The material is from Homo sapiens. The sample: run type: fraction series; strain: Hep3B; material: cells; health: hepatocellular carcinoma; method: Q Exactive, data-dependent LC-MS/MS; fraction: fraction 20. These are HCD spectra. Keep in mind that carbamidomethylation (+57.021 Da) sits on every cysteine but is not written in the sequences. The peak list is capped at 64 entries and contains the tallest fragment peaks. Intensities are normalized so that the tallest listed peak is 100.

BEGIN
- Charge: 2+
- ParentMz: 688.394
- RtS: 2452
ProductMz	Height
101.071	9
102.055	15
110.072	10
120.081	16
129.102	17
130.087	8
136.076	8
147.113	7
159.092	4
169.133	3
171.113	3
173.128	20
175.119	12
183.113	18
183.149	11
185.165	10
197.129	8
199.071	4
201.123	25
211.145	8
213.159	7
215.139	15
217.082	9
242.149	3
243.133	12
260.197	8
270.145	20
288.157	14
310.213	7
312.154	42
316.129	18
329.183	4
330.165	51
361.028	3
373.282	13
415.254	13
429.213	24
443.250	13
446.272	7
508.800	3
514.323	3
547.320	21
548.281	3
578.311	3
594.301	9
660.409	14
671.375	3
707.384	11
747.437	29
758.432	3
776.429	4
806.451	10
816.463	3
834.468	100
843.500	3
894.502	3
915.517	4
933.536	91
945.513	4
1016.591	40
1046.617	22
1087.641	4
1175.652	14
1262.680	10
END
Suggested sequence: ISQ(+0.98)IVSSITASLR (confidence 99%)
Modifications: deamidation on Q3
Explained intensity: 60%
Measured neutral mass: 1374.773 Da
Stretches of unproven order: I1-S2, A10-L12
Fragment ions: {"175.119": "y1", "446.272": "y4", "547.320": "y5", "660.409": "y6", "747.437": "y7", "834.468": "y8", "933.536": "y9", "1046.617": "y10", "201.123": "b2", "330.165": "b3", "443.250": "b4", "816.463": "y8-H2O", "183.113": "b2-H2O", "312.154": "b3-H2O", "173.128": "a2", "415.254": "a4", "185.165": "internal IV-CO", "197.129": "internal IT-H2O", "199.071": "internal SQ(+0.98)-H2O", "213.159": "internal IV", "215.139": "internal IT", "217.082": "internal SQ(+0.98)", "243.133": "internal Q(+0.98)I"}
Apparently also in the isolation window: SSIAPIVIFASNR, charge 2, m/z 687.89; its peaks: b3 288.157, y5 594.301, y6 707.384, y7 806.451, y9 1016.591